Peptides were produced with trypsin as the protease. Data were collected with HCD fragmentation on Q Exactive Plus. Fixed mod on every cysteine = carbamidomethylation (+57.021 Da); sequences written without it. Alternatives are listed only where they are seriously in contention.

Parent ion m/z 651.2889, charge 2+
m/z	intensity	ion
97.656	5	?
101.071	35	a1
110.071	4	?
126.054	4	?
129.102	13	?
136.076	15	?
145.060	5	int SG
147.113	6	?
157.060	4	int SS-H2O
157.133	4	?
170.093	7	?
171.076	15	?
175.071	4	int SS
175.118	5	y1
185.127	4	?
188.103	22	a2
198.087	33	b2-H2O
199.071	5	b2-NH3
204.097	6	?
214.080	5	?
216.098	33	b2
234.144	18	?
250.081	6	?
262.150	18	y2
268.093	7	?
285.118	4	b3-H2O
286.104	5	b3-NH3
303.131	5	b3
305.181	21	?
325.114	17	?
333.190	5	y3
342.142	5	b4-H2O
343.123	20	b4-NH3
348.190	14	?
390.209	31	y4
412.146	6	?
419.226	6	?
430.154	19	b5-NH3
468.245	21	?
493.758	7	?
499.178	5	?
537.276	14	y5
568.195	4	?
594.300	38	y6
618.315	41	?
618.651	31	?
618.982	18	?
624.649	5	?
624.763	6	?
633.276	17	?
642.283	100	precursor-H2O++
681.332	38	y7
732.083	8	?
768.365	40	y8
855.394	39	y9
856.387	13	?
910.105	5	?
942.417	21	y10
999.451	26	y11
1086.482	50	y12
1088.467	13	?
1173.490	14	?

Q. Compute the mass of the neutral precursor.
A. 1300.563 Da, where the mass equals 2 times (m/z − 1.00728).

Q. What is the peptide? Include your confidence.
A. {"QSSGSSSSGFGASR": "high, 99%"}

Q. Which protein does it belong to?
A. ATP-dependent RNA helicase DDX3Y (DDX3Y, O15523), residues 602 to 615.

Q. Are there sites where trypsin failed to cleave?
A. Missed cleavages: none.